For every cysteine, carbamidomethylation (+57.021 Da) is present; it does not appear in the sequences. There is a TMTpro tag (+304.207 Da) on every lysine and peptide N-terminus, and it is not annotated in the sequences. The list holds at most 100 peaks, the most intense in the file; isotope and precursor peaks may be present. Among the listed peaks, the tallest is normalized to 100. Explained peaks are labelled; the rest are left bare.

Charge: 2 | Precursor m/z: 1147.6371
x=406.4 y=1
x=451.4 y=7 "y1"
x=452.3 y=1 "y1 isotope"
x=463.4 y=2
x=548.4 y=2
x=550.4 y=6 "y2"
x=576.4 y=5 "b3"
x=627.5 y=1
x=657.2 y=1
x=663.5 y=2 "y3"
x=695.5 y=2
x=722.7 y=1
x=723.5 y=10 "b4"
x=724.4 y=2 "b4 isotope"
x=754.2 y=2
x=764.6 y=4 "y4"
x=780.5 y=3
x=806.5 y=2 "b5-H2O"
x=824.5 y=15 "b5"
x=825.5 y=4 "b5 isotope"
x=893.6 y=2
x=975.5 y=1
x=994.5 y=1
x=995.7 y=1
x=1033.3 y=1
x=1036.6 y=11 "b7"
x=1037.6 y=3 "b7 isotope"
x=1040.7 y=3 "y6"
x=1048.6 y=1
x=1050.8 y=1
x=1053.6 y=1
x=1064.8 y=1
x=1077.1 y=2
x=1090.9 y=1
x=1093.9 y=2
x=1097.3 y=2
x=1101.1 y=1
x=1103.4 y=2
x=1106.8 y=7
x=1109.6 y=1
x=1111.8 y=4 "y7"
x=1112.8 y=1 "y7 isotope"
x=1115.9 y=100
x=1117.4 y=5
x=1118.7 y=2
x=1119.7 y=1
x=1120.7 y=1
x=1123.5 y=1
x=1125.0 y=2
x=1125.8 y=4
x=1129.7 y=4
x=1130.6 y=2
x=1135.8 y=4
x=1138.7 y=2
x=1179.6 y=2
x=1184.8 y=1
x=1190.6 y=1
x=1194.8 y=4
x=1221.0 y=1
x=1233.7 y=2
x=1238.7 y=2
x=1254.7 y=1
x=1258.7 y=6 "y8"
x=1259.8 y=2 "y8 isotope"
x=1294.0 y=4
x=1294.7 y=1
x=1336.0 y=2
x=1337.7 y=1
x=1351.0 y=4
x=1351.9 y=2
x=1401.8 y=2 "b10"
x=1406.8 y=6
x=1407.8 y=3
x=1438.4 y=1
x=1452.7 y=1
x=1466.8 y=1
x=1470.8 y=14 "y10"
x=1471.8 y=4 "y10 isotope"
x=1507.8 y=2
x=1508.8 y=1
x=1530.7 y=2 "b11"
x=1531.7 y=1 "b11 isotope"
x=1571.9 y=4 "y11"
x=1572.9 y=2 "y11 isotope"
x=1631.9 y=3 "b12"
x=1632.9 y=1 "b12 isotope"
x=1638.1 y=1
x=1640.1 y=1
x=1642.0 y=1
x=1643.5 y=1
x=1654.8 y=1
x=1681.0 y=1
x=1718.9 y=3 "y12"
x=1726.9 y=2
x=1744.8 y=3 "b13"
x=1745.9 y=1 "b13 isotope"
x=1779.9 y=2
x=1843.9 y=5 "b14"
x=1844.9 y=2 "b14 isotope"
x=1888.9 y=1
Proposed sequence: TGLFTPDM[Oxidation]AFETIVK
Est. probability: 99%
Not ruled out: none found
Molecular formula: C93[13C]14H170N18[15N]4O30S
Monoisotopic mass: 2293.2525 Da
Error: +3.1 ppm
Intensity explained: 38%
Bonds covered: 11 of 14
Precursor neutral mass: 2293.260 Da
Residues the ladder does not order: T1-L3, P6-D7

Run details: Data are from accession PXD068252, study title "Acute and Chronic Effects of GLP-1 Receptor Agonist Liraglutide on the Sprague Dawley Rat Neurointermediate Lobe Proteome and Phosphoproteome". Derived from Rattus norvegicus. Recorded for this sample: material: neurointermediate lobe of pituitary; strain: Sprague Dawley; fraction: 12. The protease used was trypsin. Spectra were acquired by CID fragmentation; the instrument was Orbitrap Fusion Lumos. MS2 resolution: low (0.5 m/z tolerance).